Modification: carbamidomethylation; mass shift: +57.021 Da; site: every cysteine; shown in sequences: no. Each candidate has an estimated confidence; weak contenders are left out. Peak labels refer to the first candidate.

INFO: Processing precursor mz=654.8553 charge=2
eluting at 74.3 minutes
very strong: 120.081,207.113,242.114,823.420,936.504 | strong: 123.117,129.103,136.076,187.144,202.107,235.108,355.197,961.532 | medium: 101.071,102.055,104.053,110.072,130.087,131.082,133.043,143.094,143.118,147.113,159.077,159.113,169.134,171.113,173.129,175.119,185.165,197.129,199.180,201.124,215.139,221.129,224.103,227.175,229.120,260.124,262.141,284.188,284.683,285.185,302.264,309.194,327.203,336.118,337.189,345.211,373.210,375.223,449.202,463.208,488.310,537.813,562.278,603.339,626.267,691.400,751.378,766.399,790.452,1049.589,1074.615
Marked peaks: 147.11 (y1 +K), 262.14 (y2 +D), 375.22 (y3 +L), 488.31 (y4 +L), 603.34 (y5 +D), 766.40 (y6 +Y), 823.42 (y7 +G), 936.50 (y8 +L), 1049.59 (y9 +I), 159.08 (b2 +AS), 260.12 (b3 +T), 373.21 (b4 +I), 129.10 (y1-H2O), 130.09 (y1-NH3), 242.11 (b3-H2O), 355.20 (b4-H2O), 131.08 (a2), 345.21 (a4), 336.12 (internal GYD), 449.20 (internal LGYD), 136.08 (imm Y)
Putative peptide: ASTILGYDLLDK
Est. probability: 0.99
PTMs: none; Calculated monoisotopic mass: 1307.6973 Da; Error: -0.9 ppm; Backbone bonds with an ion: 10 of 11; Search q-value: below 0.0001; Species: Ectocarpus siliculosus; Observed mass: 1307.696 Da; Order taken from the database: A1-S2

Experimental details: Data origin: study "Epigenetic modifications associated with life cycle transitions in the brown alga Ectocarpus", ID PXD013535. Material from Ectocarpus siliculosus was analysed. Sample conditions: strain: Ec32; material: histones from isolated nuclei; extract: acid-extracted histones, SDS-PAGE gel band, protease digest. The proteins had been digested by trypsin. Which instrument and fragmentation? Q Exactive HF-X and HCD.